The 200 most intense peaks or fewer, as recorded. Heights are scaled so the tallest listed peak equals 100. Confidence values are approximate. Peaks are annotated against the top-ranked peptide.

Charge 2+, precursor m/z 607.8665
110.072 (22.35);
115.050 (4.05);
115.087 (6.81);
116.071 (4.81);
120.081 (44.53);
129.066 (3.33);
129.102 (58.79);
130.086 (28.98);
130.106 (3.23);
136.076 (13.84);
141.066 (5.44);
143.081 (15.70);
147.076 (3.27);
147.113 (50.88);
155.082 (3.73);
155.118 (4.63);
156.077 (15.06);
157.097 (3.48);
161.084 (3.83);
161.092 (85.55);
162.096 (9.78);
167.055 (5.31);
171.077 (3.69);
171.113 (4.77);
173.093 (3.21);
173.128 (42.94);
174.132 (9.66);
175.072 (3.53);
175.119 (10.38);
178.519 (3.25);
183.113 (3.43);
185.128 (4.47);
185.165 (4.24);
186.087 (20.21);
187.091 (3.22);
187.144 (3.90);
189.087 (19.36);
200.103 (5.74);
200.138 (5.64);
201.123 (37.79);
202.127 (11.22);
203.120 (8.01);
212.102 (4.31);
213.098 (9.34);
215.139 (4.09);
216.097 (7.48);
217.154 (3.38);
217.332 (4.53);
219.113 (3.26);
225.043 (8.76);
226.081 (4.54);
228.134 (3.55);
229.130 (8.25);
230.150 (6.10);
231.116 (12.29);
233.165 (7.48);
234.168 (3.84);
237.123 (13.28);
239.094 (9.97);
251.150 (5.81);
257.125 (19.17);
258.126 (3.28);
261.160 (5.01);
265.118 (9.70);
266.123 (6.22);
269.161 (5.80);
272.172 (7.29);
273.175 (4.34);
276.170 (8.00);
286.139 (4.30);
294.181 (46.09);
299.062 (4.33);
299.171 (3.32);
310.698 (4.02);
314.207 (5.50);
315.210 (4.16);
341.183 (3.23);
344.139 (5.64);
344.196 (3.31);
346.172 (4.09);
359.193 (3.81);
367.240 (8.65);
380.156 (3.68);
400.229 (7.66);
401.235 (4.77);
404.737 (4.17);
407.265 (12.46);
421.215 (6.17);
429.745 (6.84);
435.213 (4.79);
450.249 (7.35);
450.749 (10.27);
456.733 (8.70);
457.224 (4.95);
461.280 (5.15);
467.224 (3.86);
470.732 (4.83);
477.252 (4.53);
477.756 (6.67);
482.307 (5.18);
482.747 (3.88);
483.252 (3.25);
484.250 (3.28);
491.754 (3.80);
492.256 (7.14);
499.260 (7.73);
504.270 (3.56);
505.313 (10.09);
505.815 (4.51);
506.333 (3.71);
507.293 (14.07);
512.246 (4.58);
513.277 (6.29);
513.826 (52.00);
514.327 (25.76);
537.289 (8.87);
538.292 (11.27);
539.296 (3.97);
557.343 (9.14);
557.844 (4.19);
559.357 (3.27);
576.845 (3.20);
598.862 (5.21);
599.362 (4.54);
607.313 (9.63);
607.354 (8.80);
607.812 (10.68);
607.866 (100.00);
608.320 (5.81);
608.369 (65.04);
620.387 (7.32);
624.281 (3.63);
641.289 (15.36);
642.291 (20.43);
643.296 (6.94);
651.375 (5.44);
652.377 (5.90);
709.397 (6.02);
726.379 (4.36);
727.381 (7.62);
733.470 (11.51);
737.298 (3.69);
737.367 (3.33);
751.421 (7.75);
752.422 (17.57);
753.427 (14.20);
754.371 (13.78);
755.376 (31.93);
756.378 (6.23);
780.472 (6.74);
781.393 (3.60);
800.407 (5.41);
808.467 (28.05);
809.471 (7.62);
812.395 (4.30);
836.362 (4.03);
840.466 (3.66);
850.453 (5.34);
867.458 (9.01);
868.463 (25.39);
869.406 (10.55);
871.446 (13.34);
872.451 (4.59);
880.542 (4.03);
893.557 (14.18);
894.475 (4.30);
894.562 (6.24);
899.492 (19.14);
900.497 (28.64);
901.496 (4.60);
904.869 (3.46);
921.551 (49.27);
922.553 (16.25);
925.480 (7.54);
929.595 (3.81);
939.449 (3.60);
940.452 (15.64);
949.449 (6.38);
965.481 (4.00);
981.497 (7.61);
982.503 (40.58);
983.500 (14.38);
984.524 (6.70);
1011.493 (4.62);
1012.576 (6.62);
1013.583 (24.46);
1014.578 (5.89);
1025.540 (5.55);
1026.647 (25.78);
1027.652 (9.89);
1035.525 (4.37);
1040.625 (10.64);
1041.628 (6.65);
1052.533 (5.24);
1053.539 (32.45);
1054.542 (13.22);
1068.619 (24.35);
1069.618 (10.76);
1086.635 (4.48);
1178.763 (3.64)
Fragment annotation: 147.11 y1; 294.18 y2; 407.27 y3; 506.33 y4; 929.60 y8; 1026.65 y9; 513.83 y9^2+; 557.34 y10^2+; 189.09 b2; 286.14 b3; 499.26 b5; 709.40 b7; 808.47 b8; 404.74 b8^2+; 921.55 b9; 461.28 b9^2+; 1068.62 b10; 129.10 y1-H2O; 130.09 y1-NH3; 276.17 y2-H2O; 505.31 y9-NH3^2+; 171.08 b2-H2O; 161.09 a2; 780.47 a8; 893.56 a9; 1040.63 a10; 598.86 prec-H2O^2+; 607.87 prec^2+; 620.39 int(PGRPIV); 120.08 imm(F); 130.11 y1-H2O isotope; 162.10 a2 isotope; 505.82 y9-NH3^2+ isotope; 514.33 y9^2+ isotope; 557.84 y10^2+ isotope; 599.36 prec-H2O^2+ isotope; 608.37 prec^2+ isotope; 809.47 b8 isotope; 894.56 a9 isotope; 922.55 b9 isotope; 1027.65 y9 isotope; 1041.63 a10 isotope; 1069.62 b10 isotope
First choice: TSPGRPIVLFK
How sure: confident
PTMs: none
Chemical formula: C57H95N15O14
Calculated mass: 1213.7183 Da
Precursor error: +0.1 ppm
Matched intensity: 41%
Bond coverage: 8 of 10
Source protein: Predicted proline-serine-threonine phosphatase-interacting protein (PSTPIP) (A0A0F7SXV0)
Protein positions: 706-716
Stretches of unproven order: G4-R5, P6-I7
Probably mixed in: TVIFTIHQPR, charge 2, m/z 606.35; its peaks: 175.12 y1; 201.12 b2; 272.17 y2; 314.21 b3; 400.23 y3; 537.29 y4; 751.42 y6

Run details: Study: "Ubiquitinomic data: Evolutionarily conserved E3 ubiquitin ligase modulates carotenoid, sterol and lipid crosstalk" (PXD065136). Sample source (organism): Phaffia rhodozyma. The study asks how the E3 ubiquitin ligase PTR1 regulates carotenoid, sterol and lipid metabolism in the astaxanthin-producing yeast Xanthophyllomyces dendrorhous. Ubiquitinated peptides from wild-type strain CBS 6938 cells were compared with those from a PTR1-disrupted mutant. The sample: strain: CBS 6938; genotype: wild type; material: cells; time: 12 h culture; extract: K-ε-GG ubiquitin remnant peptide enrichment. Digestion enzyme: trypsin. Note that the data were acquired on Q Exactive HF-X with HCD fragmentation.